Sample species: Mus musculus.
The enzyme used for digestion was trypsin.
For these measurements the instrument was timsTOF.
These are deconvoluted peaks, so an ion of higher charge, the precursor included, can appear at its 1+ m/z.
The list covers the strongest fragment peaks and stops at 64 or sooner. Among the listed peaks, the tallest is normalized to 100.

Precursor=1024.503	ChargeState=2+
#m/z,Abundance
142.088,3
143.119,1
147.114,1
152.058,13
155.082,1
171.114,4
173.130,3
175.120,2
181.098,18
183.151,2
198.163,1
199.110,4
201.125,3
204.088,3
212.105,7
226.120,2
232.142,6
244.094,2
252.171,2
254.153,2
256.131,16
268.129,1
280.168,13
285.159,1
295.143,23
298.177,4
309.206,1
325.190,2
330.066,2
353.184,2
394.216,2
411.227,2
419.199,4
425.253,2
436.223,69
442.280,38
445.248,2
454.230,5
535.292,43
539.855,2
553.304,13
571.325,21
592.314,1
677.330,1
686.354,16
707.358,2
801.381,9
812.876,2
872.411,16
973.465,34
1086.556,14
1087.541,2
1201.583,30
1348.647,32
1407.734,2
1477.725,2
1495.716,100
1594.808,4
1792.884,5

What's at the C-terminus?
R = arginine.

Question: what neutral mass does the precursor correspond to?
A neutral mass of 2046.991 Da follows from (m/z − 1.00728) × 2.

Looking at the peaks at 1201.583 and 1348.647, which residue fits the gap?
Observed difference: 147.064. Matching residue: phenylalanine (F). Residue mass: 147.068.

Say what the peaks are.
[(175.120, "y1+ +R"), (232.142, "y2+ +G"), (442.280, "y4+ +PL"), (571.325, "y5+ +E"), (686.354, "y6+ +D"), (801.381, "y7+ +D"), (872.411, "y8+ +A"), (973.465, "y9+ +T"), (1086.556, "y10+ +I"), (1201.583, "y11+ +D"), (1348.647, "y12+ +F"), (1495.716, "y13+ +F"), (1792.884, "y16+ +PTV"), (142.088, "b1+ +(ac)-V"), (256.131, "b2+ +N"), (353.184, "b3+ +P"), (454.230, "b4+ +T"), (553.304, "b5+ +V"), (425.253, "y4-NH3+"), (436.223, "b4-H2O+"), (535.292, "b5-H2O+"), (325.190, "a3+"), (143.119, "int(LG-CO)"), (171.114, "int(LG)"), (173.130, "int(TV-CO)"), (181.098, "int(PT-H2O)"), (199.110, "int(PT)"), (201.125, "int(TV)"), (212.105, "int(NP)"), (280.168, "int(PTV-H2O)"), (298.177, "int(PTV)"), (394.216, "int(VFF)"), (445.248, "int(PTVF)"), (592.314, "int(PTVFF)")]

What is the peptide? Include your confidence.
(ac)-VNPTVFFDITADDEPLGR (near certain)

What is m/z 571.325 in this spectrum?
The m/z 571.325 peak is y5+, meaning the last 5 residues (EPLGR), charge 1+.

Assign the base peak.
The m/z 1495.716 peak is y13+, meaning the last 13 residues (FFDITADDEPLGR), charge 1+.

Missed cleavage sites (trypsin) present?
Count: 0.

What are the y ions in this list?
y1, y2, y4, y5, y6, y7, y8, y9, y10, y11, y12, y13 and y16.